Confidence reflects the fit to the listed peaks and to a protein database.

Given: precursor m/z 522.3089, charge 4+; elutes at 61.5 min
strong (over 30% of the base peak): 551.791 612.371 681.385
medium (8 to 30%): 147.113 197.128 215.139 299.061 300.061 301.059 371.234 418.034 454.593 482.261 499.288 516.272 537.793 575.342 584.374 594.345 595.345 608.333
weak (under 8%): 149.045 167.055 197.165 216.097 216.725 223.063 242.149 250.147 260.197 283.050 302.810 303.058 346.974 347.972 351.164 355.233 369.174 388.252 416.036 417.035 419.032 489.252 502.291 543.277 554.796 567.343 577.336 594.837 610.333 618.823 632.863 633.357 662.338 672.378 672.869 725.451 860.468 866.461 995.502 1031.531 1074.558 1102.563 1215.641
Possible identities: {"KELQLIPDQLRHLGNAIK": 0.99}
Modified residues: none; Formula: C93H160N28O26; Mass error: +0.3 ppm; Matched intensity: 47%; Cleavages seen: 8 of 17; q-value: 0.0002; Order not fixed by the main ion series: K1-Q4, Q9-L13, G14-A16
Matched peaks: y1 147.11, internal LQ 242.15, b4(2+) 250.15, y2 260.20, internal LQL 355.23, y12(3+) 454.59, b4-17 482.26, b4 499.29, y5 502.29, y10(2+) 575.34, a5 584.37, b5-17 595.35, internal PDQLR 610.33, b5 612.37, y11(2+) 632.86, y12-18(2+) 672.38, y12-17(2+) 672.87, y12(2+) 681.39, b6 725.45

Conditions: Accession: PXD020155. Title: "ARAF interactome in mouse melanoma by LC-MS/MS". Biological source: Mus musculus. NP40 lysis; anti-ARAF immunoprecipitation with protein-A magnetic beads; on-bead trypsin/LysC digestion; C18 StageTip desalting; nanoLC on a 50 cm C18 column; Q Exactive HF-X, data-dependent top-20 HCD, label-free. The sample: strain: NRAS-mutated mouse melanoma cells; material: cultured melanoma cells; medium: HAM F-12 with 10% fetal bovine serum; extract: anti-ARAF immunoprecipitation, on-bead tryptic digest. enzyme=trypsin. Instrument and fragmentation method: Q Exactive HF-X, HCD.